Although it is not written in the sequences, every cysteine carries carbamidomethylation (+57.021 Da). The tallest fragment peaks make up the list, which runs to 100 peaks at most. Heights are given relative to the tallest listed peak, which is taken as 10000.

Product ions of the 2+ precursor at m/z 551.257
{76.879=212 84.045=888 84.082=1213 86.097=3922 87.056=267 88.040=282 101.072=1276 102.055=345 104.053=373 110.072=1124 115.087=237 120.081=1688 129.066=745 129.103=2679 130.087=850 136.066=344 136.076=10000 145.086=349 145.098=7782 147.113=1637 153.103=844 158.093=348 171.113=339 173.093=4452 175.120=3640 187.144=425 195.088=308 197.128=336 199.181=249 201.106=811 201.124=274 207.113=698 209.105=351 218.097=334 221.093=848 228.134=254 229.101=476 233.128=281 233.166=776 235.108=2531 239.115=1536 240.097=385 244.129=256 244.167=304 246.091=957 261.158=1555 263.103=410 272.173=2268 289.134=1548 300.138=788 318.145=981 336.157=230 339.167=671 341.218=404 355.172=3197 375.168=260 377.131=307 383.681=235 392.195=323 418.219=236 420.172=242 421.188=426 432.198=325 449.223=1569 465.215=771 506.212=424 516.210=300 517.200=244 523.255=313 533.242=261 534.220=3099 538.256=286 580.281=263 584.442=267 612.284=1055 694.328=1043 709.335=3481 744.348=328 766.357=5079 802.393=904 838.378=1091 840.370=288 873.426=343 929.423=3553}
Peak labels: 147.113 -> y1 | 261.158 -> y2 | 392.195 -> y3 | 449.223 -> y4 | 612.284 -> y5 | 709.335 -> y6 | 355.172 -> y6++ | 766.357 -> y7 | 383.681 -> y7++ | 929.423 -> y8 | 465.215 -> y8++ | 173.093 -> b2 | 336.157 -> b3 | 129.103 -> y1-H2O | 130.087 -> y1-NH3 | 244.129 -> y2-NH3 | 318.145 -> b3-H2O | 375.168 -> b4-H2O | 145.098 -> a2 | 207.113 -> AY-CO internal | 218.097 -> MN-CO internal | 221.093 -> YG internal | 235.108 -> AY internal | 246.091 -> MN internal | 84.082 -> Imm-K-NH3 | 87.056 -> Imm-N | 104.053 -> Imm-M | 136.076 -> Imm-Y
Assignment: TAYGPYGMNK (99%)
Theoretical neutral mass: 1100.4961 Da; Intensity explained: 59%; Bonds covered: 8 of 9; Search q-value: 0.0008; Measured neutral mass: 1100.499 Da; Order taken from the database: T1-A2

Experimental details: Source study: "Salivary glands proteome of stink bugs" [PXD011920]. The sample: material: salivary glands (mature females); extract: soluble protein, trypsin digest. For digestion, trypsin was used. Mass spectrometer: Q Exactive Plus.